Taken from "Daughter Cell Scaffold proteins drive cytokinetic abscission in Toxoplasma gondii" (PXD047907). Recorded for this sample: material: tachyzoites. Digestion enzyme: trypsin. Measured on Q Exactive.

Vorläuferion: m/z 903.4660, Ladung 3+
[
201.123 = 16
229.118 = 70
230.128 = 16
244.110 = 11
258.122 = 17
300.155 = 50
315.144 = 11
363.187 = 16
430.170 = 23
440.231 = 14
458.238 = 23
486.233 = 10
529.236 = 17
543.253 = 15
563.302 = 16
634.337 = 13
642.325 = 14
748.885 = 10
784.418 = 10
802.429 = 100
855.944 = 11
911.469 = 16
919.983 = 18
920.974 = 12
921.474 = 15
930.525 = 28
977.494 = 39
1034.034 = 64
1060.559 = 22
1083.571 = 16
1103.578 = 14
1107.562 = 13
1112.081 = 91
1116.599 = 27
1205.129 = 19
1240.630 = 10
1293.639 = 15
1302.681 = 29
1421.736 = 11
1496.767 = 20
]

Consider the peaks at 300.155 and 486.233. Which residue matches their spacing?
The difference is 186.078, which corresponds to tryptophan (W), residue mass 186.079.

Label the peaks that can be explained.
y3 363.19 | y5 563.30 | y6 634.34 | y8 802.43 | y9 930.53 | y10 1116.60 | y11 1302.68 | y13 1496.77 | y13++ 748.89 | y15++ 855.94 | y16++ 919.98 | y17++ 977.49 | y18++ 1034.03 | y19++ 1083.57 | y20++ 1112.08 | y21++ 1205.13 | y22++ 1240.63 | b2 229.12 | b3 300.16 | b4 486.23 | b5 543.25 | b6 642.33 | y4-NH3++ 230.13 | y8-H2O 784.42 | y12-H2O 1421.74 | y16-NH3++ 911.47 | y20-NH3++ 1103.58 | a2 201.12 | a4 458.24 | int(WG) 244.11 | int(AW) 258.12 | int(AWG) 315.14 | int(DAWG) 430.17

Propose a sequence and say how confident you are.
IDAWGVIDQTIGHWWKPAASLSEK
Confidence: 0.99